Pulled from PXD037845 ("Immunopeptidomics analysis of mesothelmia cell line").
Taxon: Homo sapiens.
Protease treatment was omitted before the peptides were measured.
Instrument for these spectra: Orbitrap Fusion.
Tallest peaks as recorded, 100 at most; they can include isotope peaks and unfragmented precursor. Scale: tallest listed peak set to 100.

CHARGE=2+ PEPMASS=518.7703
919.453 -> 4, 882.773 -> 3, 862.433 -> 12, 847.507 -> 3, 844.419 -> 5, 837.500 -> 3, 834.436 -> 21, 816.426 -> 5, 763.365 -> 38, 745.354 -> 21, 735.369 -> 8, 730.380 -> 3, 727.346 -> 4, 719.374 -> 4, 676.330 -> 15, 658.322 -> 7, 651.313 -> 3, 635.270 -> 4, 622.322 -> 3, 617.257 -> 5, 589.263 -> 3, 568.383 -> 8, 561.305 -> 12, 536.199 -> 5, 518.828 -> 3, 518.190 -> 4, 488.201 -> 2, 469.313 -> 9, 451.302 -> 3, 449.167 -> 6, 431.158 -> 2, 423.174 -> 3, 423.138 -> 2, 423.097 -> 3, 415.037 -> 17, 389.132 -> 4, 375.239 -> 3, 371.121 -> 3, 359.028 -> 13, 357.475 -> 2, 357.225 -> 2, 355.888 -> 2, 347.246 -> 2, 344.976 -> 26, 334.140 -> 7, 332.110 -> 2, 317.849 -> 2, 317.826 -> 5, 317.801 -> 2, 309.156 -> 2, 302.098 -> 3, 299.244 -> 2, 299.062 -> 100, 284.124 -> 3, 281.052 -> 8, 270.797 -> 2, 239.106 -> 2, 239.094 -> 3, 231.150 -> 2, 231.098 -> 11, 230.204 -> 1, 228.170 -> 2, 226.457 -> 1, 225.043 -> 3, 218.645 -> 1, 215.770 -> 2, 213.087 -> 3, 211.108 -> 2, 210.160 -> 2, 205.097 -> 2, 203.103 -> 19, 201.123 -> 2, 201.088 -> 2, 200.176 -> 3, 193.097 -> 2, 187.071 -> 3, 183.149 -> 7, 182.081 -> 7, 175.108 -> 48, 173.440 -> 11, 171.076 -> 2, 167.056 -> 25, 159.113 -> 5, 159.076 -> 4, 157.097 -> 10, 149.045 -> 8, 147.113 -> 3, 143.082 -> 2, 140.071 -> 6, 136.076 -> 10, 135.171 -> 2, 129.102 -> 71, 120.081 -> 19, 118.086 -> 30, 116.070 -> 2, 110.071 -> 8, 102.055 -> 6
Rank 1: KVFGEDSVGV
Reliability: 0.99
Modifications: none
Chemical formula: C46H73N11O16
Precursor mass error: +2.3 ppm
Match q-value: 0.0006
Protein: Phosphatidylinositol 4,5-bisphosphate 3-kinase catalytic subunit beta isoform (PIK3CB, P42338)
Protein's organism: Homo sapiens
Order not shown by the fragments: K1-V2, G4-E5
Ion assignments: 175.108 [y2] | 763.365 [b7] | 118.086 [y1] | 834.436 [a8] | 745.354 [b7-H2O] | 120.081 [immonium F] | 676.330 [b6] | 862.433 [b8] | 561.305 [b5] | 157.097 [y2-H2O] | 735.369 [a7] | 334.140 [internal FGE] | 658.322 [b6-H2O] | 449.167 [internal FGED] | 102.055 [immonium E] | 844.419 [b8-H2O] | 389.132 [internal GEDS] | 919.453 [b9] | 302.098 [internal GED] | 375.239 [b3] | 200.176 [a2] | 210.160 [b2-H2O] | 228.170 [b2] | 357.225 [b3-H2O] | 347.246 [a3] | 332.110 [internal EDS]